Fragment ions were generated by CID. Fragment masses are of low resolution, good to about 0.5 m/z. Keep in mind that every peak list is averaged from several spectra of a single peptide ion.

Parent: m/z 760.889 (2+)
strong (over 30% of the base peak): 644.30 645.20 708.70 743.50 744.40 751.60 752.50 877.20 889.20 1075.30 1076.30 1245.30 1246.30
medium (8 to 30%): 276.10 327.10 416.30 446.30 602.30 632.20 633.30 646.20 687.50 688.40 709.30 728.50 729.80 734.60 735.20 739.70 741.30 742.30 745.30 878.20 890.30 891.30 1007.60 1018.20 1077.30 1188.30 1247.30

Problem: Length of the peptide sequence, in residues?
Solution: Residue count: 13.

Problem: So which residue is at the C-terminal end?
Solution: R, arginine.

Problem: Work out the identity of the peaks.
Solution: y11 at 1245.30, y5 at 644.30, prec-H2O^2 at 751.60, y9 at 1075.30, y11 iso1 at 1246.30, y7 at 889.20, y9 iso1 at 1076.30, b8 at 877.20, y5 iso1 at 645.20, y12^2 at 687.50, y7 iso1 at 890.30, y8 at 1018.20, b6 at 632.20, y10 at 1188.30, b8 iso1 at 878.20, y3 at 416.30, b2 at 276.10, a7 at 735.20, b4 at 446.30

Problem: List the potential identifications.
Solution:
- FKGLGEMNPMQLR (99%)

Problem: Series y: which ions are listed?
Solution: y3, y5, y7, y8, y9, y10, y11 and y12.

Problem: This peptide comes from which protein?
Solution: DNA topoisomerase 4 subunit B (parE, P20083), residues 563 to 575.

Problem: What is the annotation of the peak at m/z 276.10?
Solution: Peak at m/z 276.10, assigned b2: the first 2 residues (FK), charge 1+.

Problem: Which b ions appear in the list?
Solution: b2, b4, b6 and b8.